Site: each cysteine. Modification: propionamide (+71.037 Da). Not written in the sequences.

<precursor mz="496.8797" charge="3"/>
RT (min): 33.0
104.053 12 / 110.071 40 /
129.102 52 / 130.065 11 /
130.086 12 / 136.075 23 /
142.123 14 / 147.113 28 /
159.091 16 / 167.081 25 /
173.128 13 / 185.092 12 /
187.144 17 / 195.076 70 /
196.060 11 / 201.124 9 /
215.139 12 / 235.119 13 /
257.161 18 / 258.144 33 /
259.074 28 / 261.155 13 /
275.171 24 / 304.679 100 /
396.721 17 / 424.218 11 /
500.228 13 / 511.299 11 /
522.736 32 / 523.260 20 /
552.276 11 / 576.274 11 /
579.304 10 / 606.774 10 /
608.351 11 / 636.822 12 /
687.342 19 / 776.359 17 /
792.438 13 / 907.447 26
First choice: EM[Oxidation]APHMAEWDQK - confident
Modified residues: oxidation on M2; Chemical formula: C63H93N17O21S2; Backbone bonds with an ion: 6 of 11; Protein: Isobutyryl-CoA dehydrogenase, mitochondrial (ACAD8, Q0NXR6); Observed mass: 1487.617 Da; Order not shown by the fragments: E1-M2, A3-P4, H5-M6, A7-E8, W9-D10
Annotated peaks:
104.053  immonium M
110.071  immonium H
129.102  y1-H2O
130.086  y1-NH3
147.113  y1
159.091  immonium W
257.161  y2-H2O
258.144  y2-NH3
259.074  b2-H2O
275.171  y2
522.736  y8^2+
576.274  y4
606.774  y10^2+
776.359  y6

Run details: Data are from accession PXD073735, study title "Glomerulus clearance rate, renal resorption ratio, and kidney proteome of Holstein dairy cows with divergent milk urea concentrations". The specimen is from Bos taurus. Digest: trypsin. Acquisition was done on Q Exactive HF.